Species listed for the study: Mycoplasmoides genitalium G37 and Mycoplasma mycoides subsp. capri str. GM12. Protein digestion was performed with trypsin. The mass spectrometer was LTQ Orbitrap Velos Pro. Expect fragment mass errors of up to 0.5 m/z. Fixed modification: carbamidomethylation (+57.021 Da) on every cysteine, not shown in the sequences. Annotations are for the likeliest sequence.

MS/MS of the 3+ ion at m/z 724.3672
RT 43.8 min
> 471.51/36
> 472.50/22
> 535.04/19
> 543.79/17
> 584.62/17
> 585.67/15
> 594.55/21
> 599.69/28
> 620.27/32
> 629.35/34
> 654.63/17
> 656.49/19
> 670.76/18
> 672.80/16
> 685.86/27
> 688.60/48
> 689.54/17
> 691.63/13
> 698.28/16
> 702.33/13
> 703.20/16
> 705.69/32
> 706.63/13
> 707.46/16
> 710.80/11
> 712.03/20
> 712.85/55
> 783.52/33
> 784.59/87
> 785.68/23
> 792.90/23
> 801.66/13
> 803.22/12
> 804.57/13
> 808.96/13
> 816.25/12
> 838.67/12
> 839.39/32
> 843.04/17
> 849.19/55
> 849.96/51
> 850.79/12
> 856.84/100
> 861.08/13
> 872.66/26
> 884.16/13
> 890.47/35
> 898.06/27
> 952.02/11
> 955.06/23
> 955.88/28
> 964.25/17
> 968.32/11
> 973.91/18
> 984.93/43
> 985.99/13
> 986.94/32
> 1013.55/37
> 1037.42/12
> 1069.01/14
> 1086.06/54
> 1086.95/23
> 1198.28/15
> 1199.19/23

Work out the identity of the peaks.
670.76	y5
784.59	y6 +N
984.93	y8 +SL
1086.06	y9 +T
672.80	b6
801.66	b7 +E
872.66	b8 +A
973.91	b9 +T
594.55	b11^2 +IT
654.63	b6-H2O
785.68	y6+i
985.99	y8+i

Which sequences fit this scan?
ISQDDLEATITSLNNYFVK
Chance of being right: 99%

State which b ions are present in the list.
b6, b7, b8, b9 and b11.

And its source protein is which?
Energy-coupling factor transporter ATP-binding protein EcfA1 (ecfA1, Q6MSQ1, Mycoplasma mycoides), residues 15 to 33.

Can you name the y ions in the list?
y5, y6, y8 and y9.

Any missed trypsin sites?
No site was missed.